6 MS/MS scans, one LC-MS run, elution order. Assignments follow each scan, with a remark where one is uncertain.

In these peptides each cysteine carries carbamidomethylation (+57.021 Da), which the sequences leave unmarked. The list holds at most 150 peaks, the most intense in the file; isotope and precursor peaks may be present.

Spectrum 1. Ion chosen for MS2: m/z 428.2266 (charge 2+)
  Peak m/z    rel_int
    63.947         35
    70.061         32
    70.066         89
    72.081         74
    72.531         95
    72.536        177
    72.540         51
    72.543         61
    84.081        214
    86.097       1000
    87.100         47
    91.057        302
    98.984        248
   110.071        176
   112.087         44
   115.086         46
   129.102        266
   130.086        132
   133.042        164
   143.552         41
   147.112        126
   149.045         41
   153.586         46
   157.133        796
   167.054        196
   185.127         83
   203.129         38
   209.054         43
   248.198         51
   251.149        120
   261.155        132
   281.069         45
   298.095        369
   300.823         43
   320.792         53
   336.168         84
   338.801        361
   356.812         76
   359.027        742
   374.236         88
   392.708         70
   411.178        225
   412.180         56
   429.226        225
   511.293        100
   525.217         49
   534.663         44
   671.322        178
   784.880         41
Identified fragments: none made
Rank 1: no peptide assigned
Measured neutral mass: 854.439 Da

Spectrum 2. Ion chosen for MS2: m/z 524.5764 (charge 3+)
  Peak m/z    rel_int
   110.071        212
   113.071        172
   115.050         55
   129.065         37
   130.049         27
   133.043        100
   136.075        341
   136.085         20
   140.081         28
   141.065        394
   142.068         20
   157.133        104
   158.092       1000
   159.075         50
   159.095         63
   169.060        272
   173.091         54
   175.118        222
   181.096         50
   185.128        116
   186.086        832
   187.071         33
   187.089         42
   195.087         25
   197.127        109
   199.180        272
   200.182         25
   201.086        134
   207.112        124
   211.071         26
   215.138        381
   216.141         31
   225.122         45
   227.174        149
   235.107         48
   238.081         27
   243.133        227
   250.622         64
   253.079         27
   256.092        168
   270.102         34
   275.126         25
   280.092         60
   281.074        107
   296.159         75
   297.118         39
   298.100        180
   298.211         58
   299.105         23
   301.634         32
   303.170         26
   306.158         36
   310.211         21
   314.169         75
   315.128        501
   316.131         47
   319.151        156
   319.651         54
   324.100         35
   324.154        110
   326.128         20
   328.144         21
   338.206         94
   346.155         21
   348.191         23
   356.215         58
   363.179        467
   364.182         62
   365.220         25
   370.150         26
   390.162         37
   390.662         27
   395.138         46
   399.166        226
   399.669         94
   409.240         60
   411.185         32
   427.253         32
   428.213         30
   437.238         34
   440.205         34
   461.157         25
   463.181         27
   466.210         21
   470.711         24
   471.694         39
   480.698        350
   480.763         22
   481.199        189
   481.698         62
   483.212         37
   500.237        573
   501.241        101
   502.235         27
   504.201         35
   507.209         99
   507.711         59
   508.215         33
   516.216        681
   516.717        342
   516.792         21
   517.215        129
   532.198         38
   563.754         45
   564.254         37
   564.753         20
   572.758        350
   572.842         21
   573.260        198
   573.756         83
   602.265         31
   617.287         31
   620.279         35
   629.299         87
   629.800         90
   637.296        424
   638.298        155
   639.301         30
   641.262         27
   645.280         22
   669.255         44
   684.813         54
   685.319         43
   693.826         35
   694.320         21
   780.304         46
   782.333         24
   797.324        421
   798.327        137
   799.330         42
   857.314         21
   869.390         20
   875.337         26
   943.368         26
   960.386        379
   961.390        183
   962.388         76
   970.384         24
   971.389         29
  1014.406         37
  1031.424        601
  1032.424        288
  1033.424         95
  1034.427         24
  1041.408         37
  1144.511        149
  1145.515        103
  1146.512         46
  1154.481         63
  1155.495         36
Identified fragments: 175.118 [y1 +R], 306.158 [y2 +M], 363.179 [y3 +G], 500.237 [y4 +H], 250.622 [y4++], 637.296 [y5 +H], 319.151 [y5++], 797.324 [y6 +C], 399.166 [y6++], 960.386 [y7 +Y], 480.698 [y7++], 1031.424 [y8 +A], 516.216 [y8++], 1144.511 [y9 +I], 572.758 [y9++], 629.299 [y10++ +I], 693.826 [y11++ +E], 186.086 [b2 +NA], 315.128 [b3 +E], 428.213 [b4 +I], 346.155 [y3-NH3], 483.212 [y4-NH3], 780.304 [y6-NH3], 943.368 [y7-NH3], 1014.406 [y8-NH3], 684.813 [y11-H2O++], 169.060 [b2-NH3], 297.118 [b3-H2O], 298.100 [b3-NH3], 411.185 [b4-NH3], 158.092 [a2], 157.133 [IA-CO internal], 173.091 [AE-CO internal], 185.128 [IA internal], 195.087 [HG internal], 199.180 [II-CO internal], 201.086 [AE internal], 207.112 [AY-CO internal], 215.138 [EI-CO internal], 225.122 [EI-H2O internal], 227.174 [II internal], 235.107 [AY internal], 243.133 [EI internal], 275.126 [HH internal], 296.159 [AEI-H2O internal], 298.211 [IIA internal], 314.169 [AEI internal], 324.100 [YC internal], 326.128 [HGM internal], 338.206 [EII-H2O internal], 348.191 [IAY internal], 356.215 [EII internal], 395.138 [AYC internal], 427.253 [AEII internal], 461.157 [YCH internal], 463.181 [HHGM internal], 532.198 [AYCH internal], 110.071 [H immonium], 133.043 [C(cam) immonium], 136.075 [Y immonium], 159.095 [a2 isotope], 187.089 [b2 isotope], 200.182 [II-CO internal isotope], 216.141 [EI-CO internal isotope], 299.105 [b3-NH3 isotope], 316.131 [b3 isotope], 319.651 [y5++ isotope], 364.182 [y3 isotope], 399.669 [y6++ isotope], 481.199 [y7++ isotope], 481.698 [y7++ 2nd isotope], 501.241 [y4 isotope], 516.717 [y8++ isotope], 517.215 [y8++ 2nd isotope], 573.260 [y9++ isotope], 573.756 [y9++ 2nd isotope], 629.800 [y10++ isotope], 638.298 [y5 isotope], 639.301 [y5 2nd isotope], 685.319 [y11-H2O++ isotope], 798.327 [y6 isotope], 799.330 [y6 2nd isotope], 961.390 [y7 isotope], 962.388 [y7 2nd isotope], 1032.424 [y8 isotope], 1033.424 [y8 2nd isotope], 1034.427 [y8 3rd isotope], 1145.515 [y9 isotope], 1146.512 [y9 2nd isotope]
Rank 1: NAEIIAYCHHGMR
Confidence: very strong
Alternatives: none
Monoisotopic mass: 1570.7133 Da
Error: -3.8 ppm
Matched intensity: 83%
Backbone bonds with an ion: 11 of 12
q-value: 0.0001
Measured neutral mass: 1570.707 Da

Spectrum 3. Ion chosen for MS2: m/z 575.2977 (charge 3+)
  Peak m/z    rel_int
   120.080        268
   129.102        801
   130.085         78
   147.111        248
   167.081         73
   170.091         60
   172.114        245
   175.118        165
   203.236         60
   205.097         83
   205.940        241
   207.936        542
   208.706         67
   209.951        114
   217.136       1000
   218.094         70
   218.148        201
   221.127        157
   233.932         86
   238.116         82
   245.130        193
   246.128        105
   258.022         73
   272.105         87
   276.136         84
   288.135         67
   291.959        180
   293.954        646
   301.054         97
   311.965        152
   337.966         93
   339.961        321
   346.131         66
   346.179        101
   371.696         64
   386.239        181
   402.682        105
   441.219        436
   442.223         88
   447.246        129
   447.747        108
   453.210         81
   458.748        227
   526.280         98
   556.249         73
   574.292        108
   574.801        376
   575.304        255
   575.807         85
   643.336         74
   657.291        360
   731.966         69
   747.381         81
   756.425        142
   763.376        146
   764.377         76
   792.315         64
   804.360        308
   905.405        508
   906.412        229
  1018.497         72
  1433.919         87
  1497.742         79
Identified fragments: none made
Rank 1: no reliable match
Measured neutral mass: 1722.871 Da
Seems to contain ions of: MLTFTDHER, charge 2, m/z 575.27; its peaks: 175.118 [y1], 245.130 [b2], 346.179 [b3], 441.219 [y3], 556.249 [y4], 657.291 [y5], 804.360 [y6], 905.405 [y7], 1018.497 [y8]

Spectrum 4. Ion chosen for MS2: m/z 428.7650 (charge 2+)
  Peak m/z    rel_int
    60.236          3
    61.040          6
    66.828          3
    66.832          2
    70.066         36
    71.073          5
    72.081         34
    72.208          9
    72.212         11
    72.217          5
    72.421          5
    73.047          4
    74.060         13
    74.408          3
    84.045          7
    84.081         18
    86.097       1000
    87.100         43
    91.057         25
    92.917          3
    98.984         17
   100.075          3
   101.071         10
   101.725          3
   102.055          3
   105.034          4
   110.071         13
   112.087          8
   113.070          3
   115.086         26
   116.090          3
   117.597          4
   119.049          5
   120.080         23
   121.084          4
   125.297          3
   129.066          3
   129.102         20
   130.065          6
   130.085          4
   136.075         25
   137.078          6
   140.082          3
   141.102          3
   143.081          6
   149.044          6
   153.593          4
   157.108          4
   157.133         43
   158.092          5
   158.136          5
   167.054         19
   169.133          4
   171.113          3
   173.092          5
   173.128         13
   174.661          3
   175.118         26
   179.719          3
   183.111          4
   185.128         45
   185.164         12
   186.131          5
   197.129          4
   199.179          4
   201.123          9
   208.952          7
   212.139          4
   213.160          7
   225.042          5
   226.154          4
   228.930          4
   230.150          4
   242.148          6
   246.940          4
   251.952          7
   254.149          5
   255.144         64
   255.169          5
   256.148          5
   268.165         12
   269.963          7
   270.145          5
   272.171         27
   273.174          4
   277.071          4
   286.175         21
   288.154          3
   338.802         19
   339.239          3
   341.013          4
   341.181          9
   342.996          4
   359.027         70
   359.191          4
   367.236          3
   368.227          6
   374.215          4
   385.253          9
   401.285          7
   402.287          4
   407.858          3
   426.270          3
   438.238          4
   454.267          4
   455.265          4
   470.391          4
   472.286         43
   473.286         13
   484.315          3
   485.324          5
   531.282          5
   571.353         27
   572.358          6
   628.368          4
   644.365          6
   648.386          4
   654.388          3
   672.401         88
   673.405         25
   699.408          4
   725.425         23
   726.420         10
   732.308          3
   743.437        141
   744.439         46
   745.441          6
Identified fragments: none made
Rank 1: unknown
Measured neutral mass: 855.515 Da

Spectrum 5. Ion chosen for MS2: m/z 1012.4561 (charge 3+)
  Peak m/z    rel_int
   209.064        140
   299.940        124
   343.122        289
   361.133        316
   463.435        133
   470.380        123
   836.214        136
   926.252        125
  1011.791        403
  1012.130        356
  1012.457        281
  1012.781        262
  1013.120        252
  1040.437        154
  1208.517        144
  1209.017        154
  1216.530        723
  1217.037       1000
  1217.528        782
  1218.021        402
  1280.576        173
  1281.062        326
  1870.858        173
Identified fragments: none made
Rank 1: unassigned
Measured neutral mass: 3034.346 Da

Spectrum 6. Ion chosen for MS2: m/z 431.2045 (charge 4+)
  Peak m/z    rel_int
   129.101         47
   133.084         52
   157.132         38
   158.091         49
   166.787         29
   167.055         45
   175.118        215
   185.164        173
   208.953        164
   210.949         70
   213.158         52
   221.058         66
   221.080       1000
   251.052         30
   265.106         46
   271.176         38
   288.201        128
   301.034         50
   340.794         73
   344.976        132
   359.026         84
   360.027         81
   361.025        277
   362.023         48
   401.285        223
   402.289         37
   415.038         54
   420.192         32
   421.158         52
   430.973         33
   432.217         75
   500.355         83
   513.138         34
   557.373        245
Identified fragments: none made
Rank 1: unknown
Measured neutral mass: 1720.789 Da

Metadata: Taxonomy: Nitrospira moscoviensis. Experimental condition: run type: fraction series; strain: M-1; genome: NZ_CP011801.1; material: cells; medium: NOB mineral salts medium with nitrite; setting: membrane bioreactor, steady state; extract: soluble protein fraction, high pH reversed-phase fractionated; fraction: high pH fraction 4. Protease for the digest: trypsin. Mass spectrometer: Q Exactive.